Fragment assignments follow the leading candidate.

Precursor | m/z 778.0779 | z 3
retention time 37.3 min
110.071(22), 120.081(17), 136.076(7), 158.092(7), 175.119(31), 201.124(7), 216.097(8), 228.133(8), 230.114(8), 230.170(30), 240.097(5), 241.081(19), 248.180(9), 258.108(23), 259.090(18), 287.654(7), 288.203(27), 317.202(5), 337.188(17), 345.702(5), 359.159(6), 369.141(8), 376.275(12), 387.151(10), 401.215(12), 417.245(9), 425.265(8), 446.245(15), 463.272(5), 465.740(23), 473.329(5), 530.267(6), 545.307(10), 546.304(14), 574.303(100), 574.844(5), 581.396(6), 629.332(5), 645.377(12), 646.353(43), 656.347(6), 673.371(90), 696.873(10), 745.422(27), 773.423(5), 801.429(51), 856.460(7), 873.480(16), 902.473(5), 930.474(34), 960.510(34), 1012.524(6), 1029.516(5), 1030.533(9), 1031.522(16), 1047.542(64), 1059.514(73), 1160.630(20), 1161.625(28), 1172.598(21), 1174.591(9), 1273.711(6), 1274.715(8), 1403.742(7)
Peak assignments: 158.092 -> y1-NH3, 175.119 -> y1, 201.124 -> int. LS, 216.097 -> int. SQ, 228.133 -> int. QV, 230.114 -> int. TQ, 230.170 -> tag ion, 240.097 -> int. EQ-H2O, 241.081 -> int. EE-H2O, 258.108 -> int. EQ, 259.090 -> int. EE, 288.203 -> y2, 317.202 -> b1, 359.159 -> int. TQE, 369.141 -> int. QEE-H2O, 387.151 -> int. QEE, 417.245 -> y3, 446.245 -> b2, 545.307 -> y4, 546.304 -> a3, 574.303 -> b3, 645.377 -> a4, 646.353 -> y5, 656.347 -> b4-NH3, 673.371 -> b4, 745.422 -> y6, 801.429 -> b5, 856.460 -> y7-NH3, 873.480 -> y7, 902.473 -> a6, 930.474 -> b6, 960.510 -> y8, 1031.522 -> a7, 1047.542 -> y9, 1059.514 -> b7, 1160.630 -> y10, 1161.625 -> y10 iso1, 1172.598 -> b8, 1273.711 -> y11, 1274.715 -> y11 iso1
Putative peptide: [TMT6plex]-SEQVQEELLSSQVTQELR, probability 99%
Elemental formula: C95[13C]4H167N26[15N]O37
Protein match: Apolipoprotein E (APOE, P02649)
Protein's organism: Homo sapiens
Precursor neutral mass: 2331.212 Da
Residues whose order the peaks leave open: none

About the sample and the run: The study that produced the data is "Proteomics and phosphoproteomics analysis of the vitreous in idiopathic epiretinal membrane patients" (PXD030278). The sample under study is from Homo sapiens. Experimental condition: material: vitreous humor. The protease used was trypsin. Which instrument and fragmentation? Orbitrap Exploris 480 and HCD.